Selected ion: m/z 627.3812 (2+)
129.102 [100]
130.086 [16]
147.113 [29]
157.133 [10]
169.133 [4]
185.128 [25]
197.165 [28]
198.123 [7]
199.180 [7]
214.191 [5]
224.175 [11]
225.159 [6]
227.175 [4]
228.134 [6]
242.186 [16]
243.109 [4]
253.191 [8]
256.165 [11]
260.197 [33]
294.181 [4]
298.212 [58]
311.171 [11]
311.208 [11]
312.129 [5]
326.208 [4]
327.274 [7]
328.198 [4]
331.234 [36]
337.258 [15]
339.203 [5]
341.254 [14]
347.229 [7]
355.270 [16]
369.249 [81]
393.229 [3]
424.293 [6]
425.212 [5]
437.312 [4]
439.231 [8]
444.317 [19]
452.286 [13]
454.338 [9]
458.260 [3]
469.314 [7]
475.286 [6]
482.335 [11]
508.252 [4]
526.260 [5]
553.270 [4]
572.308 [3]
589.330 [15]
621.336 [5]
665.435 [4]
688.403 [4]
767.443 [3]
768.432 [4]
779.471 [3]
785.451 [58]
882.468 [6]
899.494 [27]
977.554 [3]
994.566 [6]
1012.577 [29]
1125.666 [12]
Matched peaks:
147.113  y1
260.197  y2
347.229  y3
475.286  y4
589.330  y5
688.403  y6
785.451  y7
393.229  y7 2+
899.494  y8
1012.577  y9
1125.666  y10
242.186  b2
355.270  b3
469.314  b4
665.435  b6
779.471  b7
994.566  b9
129.102  y1-H2O
130.086  y1-NH3
458.260  y4-NH3
572.308  y5-NH3
767.443  y7-H2O
768.432  y7-NH3
882.468  y8-NH3
224.175  b2-H2O
225.159  b2-NH3
337.258  b3-H2O
452.286  b4-NH3
214.191  a2
327.274  a3
199.180  LI-CO internal
227.175  LI internal
228.134  IN internal
243.109  NQ internal
311.171  NPV internal
425.212  NPVN internal
439.231  PVNQ internal
526.260  PVNQS internal
Assignment: KLINPVNQSIK - 99%
Mods: none
Formula: C56H100N16O16
Precursor mass error: -2.0 ppm
Share of listed intensity explained: 58%
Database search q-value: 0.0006

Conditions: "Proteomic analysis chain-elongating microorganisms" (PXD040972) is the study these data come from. Conditions of this sample: organism: Clostridium kluyveri-dominated enrichment culture; material: cell pellet; medium: mineral medium. Digest: trypsin. Instrument used: Q Exactive. Fragmentation used: HCD.